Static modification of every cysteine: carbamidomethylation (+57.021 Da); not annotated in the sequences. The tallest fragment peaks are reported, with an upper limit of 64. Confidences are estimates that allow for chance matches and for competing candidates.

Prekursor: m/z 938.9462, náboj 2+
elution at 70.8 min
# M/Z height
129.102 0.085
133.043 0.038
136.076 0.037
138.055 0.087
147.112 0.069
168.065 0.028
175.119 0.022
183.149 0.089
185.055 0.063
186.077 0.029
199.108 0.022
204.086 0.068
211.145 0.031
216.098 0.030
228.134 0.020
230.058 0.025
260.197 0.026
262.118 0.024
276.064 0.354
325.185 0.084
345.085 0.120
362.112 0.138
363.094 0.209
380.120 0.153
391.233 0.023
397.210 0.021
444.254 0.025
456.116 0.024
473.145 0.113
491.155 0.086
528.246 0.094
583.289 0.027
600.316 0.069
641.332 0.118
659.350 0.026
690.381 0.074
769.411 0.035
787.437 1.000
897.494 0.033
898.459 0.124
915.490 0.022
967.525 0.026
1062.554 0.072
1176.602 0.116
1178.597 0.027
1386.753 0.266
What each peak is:
y1-H2O	129.10
a1	133.04
y1	147.11
internal PI-CO	183.15
internal PT	199.11
internal PI	211.15
internal SQ	216.10
internal IN	228.13
y2	260.20
internal NF	262.12
b2	276.06
internal PIN	325.19
b3-H2O	345.09
b3	363.09
y3	391.23
b4-H2O	473.15
b4	491.16
internal PPTTM	528.25
internal PINFQ	600.32
internal PPTTMI	641.33
y6	690.38
y7	787.44
y8-H2O	897.49
y8-NH3	898.46
y8	915.49
y9	1062.55
y10	1176.60
y12	1386.75
Possible identities:
- CDSQPINFQPPTTMIK | 99%
Mods: only the fixed ones | Chemical formula: C81H129N21O26S2 | Precursor mass error: -4.3 ppm | Cleavages seen: 11 of 15 | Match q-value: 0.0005 | Observed mass: 1875.878 Da

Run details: Origin (species): Dreissena polymorpha. Protein cleavage by trypsin. The measurements were made on Q Exactive HF.